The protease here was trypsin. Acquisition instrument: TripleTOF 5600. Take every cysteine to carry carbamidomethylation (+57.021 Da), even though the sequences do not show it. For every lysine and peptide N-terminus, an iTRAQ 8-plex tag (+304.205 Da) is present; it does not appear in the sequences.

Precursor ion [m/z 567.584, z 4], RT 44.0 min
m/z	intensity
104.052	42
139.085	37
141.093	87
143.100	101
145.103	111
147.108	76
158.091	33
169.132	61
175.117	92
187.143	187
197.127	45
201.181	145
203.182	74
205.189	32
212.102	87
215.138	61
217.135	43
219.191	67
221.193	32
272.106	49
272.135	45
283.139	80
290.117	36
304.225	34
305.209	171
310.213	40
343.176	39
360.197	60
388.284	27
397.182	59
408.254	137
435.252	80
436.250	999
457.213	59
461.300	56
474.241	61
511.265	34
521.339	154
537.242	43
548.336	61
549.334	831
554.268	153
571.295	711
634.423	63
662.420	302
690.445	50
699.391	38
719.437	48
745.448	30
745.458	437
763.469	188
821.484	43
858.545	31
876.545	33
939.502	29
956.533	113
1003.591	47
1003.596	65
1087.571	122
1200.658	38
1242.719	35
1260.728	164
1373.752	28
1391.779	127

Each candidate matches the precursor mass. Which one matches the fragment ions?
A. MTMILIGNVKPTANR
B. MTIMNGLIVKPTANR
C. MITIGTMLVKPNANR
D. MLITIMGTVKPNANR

Answer: D (MLITIMGTVKPNANR). Matched b and y ions: 4 for A, 3 for B, 8 for C and 12 for D.

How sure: 99%
Interpreted peaks: imm. M at 104.05, y1-NH3 at 158.09, y1 at 175.12, int(IT-CO) at 187.14, int(IT-H2O) at 197.13, int(PN) at 212.10, int(IT) at 215.14, int(MGT-H2O) at 272.11, y2-NH3 at 272.14, int(PNA) at 283.14, int(MGT) at 290.12, tag ion at 305.21, y3-NH3 at 343.18, y3 at 360.20, int(PNAN) at 397.18, a1 at 408.25, b1 at 436.25, y4-NH3 at 457.21, y4 at 474.24, a2 at 521.34, b2 at 549.33, y5-NH3 at 554.27, y5 at 571.30, a3 at 634.42, b3 at 662.42, int(GTVK) at 690.45, b4-H2O at 745.46, b4 at 763.47, b5-H2O at 858.55, b5 at 876.55, y6 at 1003.60, y9-H2O at 1242.72, y9 at 1260.73, y10-H2O at 1373.75, y10 at 1391.78